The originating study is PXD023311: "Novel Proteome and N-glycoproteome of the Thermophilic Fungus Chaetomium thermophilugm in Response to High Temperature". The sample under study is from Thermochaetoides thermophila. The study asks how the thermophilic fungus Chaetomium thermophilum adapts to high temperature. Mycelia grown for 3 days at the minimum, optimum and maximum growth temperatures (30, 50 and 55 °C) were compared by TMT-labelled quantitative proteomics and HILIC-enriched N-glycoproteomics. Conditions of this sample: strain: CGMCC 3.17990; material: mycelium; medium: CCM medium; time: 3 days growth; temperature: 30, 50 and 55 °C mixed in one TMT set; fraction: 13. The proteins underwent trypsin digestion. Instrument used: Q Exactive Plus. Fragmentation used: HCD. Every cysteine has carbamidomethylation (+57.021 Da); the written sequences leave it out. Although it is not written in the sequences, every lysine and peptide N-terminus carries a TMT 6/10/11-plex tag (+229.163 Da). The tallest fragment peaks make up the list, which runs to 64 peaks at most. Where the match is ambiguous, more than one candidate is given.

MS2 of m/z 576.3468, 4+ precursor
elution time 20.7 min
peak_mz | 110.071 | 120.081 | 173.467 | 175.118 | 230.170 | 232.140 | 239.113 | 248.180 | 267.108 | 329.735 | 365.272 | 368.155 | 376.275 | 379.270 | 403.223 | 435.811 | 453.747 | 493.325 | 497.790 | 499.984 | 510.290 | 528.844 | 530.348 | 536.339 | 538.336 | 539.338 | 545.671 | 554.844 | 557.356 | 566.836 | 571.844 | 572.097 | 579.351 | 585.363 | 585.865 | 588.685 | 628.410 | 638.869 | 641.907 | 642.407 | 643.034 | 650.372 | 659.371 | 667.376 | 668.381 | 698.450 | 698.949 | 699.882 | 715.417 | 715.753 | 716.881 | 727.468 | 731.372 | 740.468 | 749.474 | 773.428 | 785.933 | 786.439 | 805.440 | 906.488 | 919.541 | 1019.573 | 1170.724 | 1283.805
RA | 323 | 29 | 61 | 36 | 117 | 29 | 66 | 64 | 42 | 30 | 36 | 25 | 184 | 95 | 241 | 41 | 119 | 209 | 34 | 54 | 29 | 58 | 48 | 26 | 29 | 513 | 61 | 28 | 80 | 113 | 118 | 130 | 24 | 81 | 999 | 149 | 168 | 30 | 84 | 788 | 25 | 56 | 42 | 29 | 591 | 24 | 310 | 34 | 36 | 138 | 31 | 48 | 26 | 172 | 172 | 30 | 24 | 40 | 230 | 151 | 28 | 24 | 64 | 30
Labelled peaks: Imm-H = 110.07, tag ion = 230.17, TH internal = 239.11, HE internal = 267.11, b2++ = 329.74, THE internal = 368.16, y1 = 376.28, b3++ = 379.27, y4++ = 403.22, b4++ = 435.81, y5++ = 453.75, b5++ = 493.33, y6++ = 510.29, b6++ = 528.84, y2 = 539.34, b12+++ = 545.67, b7++ = 557.36, y7++ = 566.84, precursor-H2O++++ = 571.84, precursor-NH3++++ = 572.10, b8++ = 585.87, b13+++ = 588.69, b9++ = 642.41, b14+++ = 643.03, y3-H2O = 650.37, y10++ = 659.37, y3 = 668.38, b10++ = 698.95, y11++ = 716.88, b11-H2O++ = 740.47, b11++ = 749.47, y12++ = 773.43, y4 = 805.44, y5 = 906.49, y6 = 1019.57, b8 = 1170.72, b9 = 1283.81
Best match: KAVIDAGGIITHEYK 99%
Mods: only the fixed ones; Calculated mass: 2301.3665 Da; Share of listed intensity explained: 83%; Cleavages seen: 13 of 14; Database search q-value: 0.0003; Protein match: Endopeptidase inhibitor-like protein (CTHT_0005030, G0RY13); Residues: 44-58; Residues whose order the peaks leave open: K1-A2